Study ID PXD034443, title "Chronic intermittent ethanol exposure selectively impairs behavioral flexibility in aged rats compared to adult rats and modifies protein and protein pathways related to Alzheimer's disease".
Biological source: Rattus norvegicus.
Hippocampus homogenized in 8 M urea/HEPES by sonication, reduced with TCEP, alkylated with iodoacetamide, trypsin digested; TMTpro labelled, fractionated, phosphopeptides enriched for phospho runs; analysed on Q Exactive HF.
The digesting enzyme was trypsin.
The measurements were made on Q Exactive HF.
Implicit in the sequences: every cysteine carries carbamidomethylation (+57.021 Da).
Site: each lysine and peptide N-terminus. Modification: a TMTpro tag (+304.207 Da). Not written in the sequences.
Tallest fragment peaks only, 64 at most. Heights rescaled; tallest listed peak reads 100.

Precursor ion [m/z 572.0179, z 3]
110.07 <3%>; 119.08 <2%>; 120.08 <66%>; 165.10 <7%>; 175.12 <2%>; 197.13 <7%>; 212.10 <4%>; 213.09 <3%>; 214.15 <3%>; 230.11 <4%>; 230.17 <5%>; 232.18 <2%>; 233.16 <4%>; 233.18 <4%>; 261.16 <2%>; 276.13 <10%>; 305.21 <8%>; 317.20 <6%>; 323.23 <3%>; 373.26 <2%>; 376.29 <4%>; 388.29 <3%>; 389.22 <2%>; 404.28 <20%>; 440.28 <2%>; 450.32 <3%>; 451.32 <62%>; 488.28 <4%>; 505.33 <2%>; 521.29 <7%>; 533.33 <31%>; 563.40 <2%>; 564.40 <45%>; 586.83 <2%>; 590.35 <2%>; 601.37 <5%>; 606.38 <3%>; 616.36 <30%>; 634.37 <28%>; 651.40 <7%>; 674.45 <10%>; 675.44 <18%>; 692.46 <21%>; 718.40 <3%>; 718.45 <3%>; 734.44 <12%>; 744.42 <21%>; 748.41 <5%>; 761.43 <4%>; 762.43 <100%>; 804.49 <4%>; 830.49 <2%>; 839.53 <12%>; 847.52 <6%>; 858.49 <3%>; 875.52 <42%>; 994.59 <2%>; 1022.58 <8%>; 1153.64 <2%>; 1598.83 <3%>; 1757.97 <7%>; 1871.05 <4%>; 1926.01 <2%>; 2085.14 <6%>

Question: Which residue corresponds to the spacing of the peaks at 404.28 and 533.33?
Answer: Gap: 129.05 | Match: glutamate (E) | Residue mass: 129.04

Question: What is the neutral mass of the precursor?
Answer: M = (m/z − 1.00728) × 3 = 1713.032 Da.

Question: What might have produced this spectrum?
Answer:
- VETQLFQLK	near certain, 99%

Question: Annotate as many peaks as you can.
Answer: immonium F = 120.08; internal TQ-H2O = 212.10; internal TQ = 230.11; internal LF-CO = 233.16; internal LF = 261.16; internal FQ = 276.13; tag ion = 305.21; a1 = 376.29; internal QLF = 389.22; b1 = 404.28; y1 = 451.32; a2 = 505.33; b2 = 533.33; y2 = 564.40; a3 = 606.38; b3-H2O = 616.36; b3 = 634.37; y3-H2O = 674.45; y3-NH3 = 675.44; y3 = 692.46; a4 = 734.44; b4-H2O = 744.42; b4 = 762.43; y4 = 839.53; a5 = 847.52; b5-NH3 = 858.49; b5 = 875.52; a6 = 994.59; b6 = 1022.58

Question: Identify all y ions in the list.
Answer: y1, y2, y3 and y4.

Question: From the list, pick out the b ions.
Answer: b1, b2, b3, b4, b5 and b6.

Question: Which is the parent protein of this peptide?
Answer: GRIP and coiled-coil domain-containing protein 2 (Gcc2, D3ZZL9), residues 1459 to 1467.

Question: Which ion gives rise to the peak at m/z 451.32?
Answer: The peak at m/z 451.32 is y1: the last residue (K), charge 1+.